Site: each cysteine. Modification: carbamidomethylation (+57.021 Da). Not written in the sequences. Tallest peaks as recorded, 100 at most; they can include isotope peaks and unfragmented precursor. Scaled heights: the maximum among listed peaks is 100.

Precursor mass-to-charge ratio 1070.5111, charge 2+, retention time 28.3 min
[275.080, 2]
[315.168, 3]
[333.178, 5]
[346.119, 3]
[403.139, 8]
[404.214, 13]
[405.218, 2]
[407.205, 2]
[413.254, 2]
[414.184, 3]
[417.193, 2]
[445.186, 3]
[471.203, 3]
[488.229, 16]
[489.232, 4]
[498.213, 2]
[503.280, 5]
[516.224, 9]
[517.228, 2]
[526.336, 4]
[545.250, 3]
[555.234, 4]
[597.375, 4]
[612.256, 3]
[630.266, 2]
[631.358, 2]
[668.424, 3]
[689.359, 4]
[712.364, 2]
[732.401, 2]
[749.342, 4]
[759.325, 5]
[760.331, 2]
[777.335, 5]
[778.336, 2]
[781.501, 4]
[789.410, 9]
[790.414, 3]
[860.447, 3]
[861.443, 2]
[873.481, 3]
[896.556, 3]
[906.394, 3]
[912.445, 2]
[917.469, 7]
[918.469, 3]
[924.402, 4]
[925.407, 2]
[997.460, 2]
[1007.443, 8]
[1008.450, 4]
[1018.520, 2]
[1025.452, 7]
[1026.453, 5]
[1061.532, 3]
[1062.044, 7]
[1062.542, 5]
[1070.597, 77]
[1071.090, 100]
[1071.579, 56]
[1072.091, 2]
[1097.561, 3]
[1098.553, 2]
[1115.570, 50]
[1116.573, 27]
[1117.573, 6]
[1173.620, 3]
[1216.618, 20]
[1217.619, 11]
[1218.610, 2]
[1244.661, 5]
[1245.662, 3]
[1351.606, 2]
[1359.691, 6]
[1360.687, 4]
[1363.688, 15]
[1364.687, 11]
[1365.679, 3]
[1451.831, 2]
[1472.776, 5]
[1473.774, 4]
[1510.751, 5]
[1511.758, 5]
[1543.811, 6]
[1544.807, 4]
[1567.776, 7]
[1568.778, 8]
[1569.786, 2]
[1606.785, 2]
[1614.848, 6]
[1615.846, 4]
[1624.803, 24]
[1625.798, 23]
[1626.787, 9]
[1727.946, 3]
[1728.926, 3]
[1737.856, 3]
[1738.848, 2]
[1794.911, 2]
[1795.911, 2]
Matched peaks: {"1115.570": "y12", "1116.573": "y12 iso1", "1624.803": "y17", "1625.798": "y17 iso1", "1216.618": "y13", "488.229": "a6", "1363.688": "y14", "404.214": "y4", "1364.687": "y14 iso1", "1217.619": "y13 iso1", "516.224": "b6", "789.410": "y8", "1007.443": "b11-18", "403.139": "b5", "1568.778": "y16 iso1", "1025.452": "b11", "917.469": "y10", "1567.776": "y16", "1117.573": "y12 iso2", "1510.751": "y15", "503.280": "y5", "333.178": "y3", "759.325": "b9-18", "1511.758": "y15 iso1", "777.335": "b9", "1026.453": "b11 iso1", "924.402": "b10", "1008.450": "b11-18 iso1", "555.234": "b7-18", "749.342": "a9", "489.232": "a6 iso1", "612.256": "b8-18", "918.469": "y10 iso1", "1365.679": "y14 iso2", "790.414": "y8 iso1", "1097.561": "y12-18", "346.119": "b4", "315.168": "y3-18", "860.447": "y9", "906.394": "b10-18", "778.336": "b9 iso1", "925.407": "b10 iso1", "517.228": "b6 iso1", "997.460": "a11", "1018.520": "y11", "1569.786": "y16 iso2", "1795.911": "y19 iso1", "1794.911": "y19", "498.213": "b6-18", "1606.785": "y17-18", "405.218": "y4 iso1", "861.443": "y9 iso1", "275.080": "internal GGC", "1351.606": "b15", "760.331": "b9-18 iso1", "630.266": "b8"}
Best hit: AGGCGIGGFFTPTGAGTQVAEGK
Certainty: high
Formula: C92H142N26O31S
Precursor mass error: +1.0 ppm
Bonds covered: 15 of 22
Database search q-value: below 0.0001
Protein: 3-oxoacid CoA-transferase family, subunit A (MXAN_3790, Q1D5V1)
Position in protein: 109-131
Taxon: Myxococcus xanthus
Order not shown by the fragments: A1-C4, G16-Q18, E21-K23
Probably co-isolated: KGQVLAALDASNVAISVEQAR (2+), giving b4 413.254, b5 526.336, b6 597.375, y6 689.359, y8 873.481, y11 1173.620, y12 1244.661, y13 1359.691, b15 1451.831, y14 1472.776, y15 1543.811, y16 1614.848

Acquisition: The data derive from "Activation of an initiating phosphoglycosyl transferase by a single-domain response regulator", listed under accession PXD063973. Source species: Myxococcus xanthus DK 1622. Sample details: strain: DK1622 background; material: cells. Digestion enzyme: trypsin. For these measurements the instrument was Orbitrap Exploris 480 and fragmentation was done by HCD.